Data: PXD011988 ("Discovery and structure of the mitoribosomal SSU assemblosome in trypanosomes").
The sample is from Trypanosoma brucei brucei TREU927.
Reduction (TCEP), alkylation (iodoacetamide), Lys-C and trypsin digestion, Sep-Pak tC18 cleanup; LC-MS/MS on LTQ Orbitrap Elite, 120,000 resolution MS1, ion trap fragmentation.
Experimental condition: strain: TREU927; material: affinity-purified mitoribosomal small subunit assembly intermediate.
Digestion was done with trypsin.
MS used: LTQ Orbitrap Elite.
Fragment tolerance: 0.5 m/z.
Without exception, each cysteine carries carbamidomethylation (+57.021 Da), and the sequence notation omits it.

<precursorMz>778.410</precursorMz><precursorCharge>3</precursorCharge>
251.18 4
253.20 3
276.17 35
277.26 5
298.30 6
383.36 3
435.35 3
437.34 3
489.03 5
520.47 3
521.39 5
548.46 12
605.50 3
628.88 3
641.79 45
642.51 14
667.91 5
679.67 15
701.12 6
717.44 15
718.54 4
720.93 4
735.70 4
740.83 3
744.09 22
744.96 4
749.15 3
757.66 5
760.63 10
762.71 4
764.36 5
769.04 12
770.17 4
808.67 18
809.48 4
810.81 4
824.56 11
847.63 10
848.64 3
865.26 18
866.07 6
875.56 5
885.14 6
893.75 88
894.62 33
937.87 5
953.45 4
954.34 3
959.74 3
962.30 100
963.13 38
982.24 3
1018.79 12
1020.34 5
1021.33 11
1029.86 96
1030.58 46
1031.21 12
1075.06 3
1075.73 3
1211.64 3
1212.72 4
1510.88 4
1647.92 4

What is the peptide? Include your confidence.
LALLHGLEPVANETAQERDTR (near certain)

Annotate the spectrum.
| m/z | ion |
|---|---|
| 276.17 | y2 |
| 298.30 | b3 |
| 383.36 | a4 |
| 489.03 | y8 2+ |
| 520.47 | a5 |
| 548.46 | b5 |
| 605.50 | b6 |
| 641.79 | y17 3+ |
| 679.67 | b13 2+ or y18 3+ |
| 717.44 | y19 3+ |
| 744.09 | y13 2+ |
| 808.67 | y14 2+ |
| 847.63 | b8 |
| 848.64 | b8 isotope |
| 865.26 | y15 2+ |
| 875.56 | y7 |
| 893.75 | y16 2+ |
| 962.30 | y17 2+ |
| 1018.79 | y18 2+ |
| 1029.86 | b19 2+ |
| 1075.06 | y19 2+ |

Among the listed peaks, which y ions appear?
y2, y7, y8, y13, y14, y15, y16, y17, y18 and y19.

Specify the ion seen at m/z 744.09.
m/z 744.09 is y13 2+: the last 13 residues (PVANETAQERDTR), charge 2+.